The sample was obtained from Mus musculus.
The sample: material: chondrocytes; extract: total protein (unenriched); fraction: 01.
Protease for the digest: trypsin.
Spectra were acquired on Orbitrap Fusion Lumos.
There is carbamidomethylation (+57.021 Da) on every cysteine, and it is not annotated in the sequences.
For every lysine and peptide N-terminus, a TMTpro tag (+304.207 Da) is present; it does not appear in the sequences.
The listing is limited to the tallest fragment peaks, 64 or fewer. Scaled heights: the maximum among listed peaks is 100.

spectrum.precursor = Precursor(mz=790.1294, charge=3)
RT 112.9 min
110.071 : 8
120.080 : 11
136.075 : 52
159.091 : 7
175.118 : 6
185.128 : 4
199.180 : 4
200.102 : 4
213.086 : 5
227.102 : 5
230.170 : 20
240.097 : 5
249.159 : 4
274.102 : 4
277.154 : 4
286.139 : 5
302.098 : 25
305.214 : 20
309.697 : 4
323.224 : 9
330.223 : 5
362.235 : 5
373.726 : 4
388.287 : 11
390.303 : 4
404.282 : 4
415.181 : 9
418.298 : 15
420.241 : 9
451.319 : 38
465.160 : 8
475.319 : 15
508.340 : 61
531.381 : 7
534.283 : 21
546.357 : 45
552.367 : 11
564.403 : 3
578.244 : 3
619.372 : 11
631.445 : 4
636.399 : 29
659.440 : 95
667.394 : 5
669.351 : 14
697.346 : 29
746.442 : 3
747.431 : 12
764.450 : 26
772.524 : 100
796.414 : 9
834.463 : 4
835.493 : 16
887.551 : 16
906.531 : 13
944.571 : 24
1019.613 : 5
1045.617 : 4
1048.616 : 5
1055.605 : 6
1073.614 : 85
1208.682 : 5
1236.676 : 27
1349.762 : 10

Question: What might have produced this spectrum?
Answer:
1. GLALLN(deam)GEYLLAAQQGK - 0.99

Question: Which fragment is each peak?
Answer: imm Y 136.075 | internal LA 185.128 | internal AQ 200.102 | internal YL-CO 249.159 | internal YL 277.154 | internal LN(deam)G 286.139 | internal N(deam)GE 302.098 | intact tag 305.214 | b1 362.235 | internal LN(deam)GE 415.181 | y1 451.319 | internal N(deam)GEY 465.160 | b2 475.319 | y2 508.340 | b3 546.357 | y3-NH3 619.372 | a4 631.445 | y3 636.399 | b4 659.440 | y4-H2O 746.442 | y4-NH3 747.431 | y4 764.450 | b5 772.524 | y5 835.493 | b6 887.551 | y6 906.531 | b7 944.571 | y7 1019.613 | a8 1045.617 | b8-H2O 1055.605 | b8 1073.614 | a9 1208.682 | b9 1236.676 | b10 1349.762

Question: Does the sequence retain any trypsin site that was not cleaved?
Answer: Zero.

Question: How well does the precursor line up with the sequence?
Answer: Calc. m/z 790.1292, error +0.2 ppm.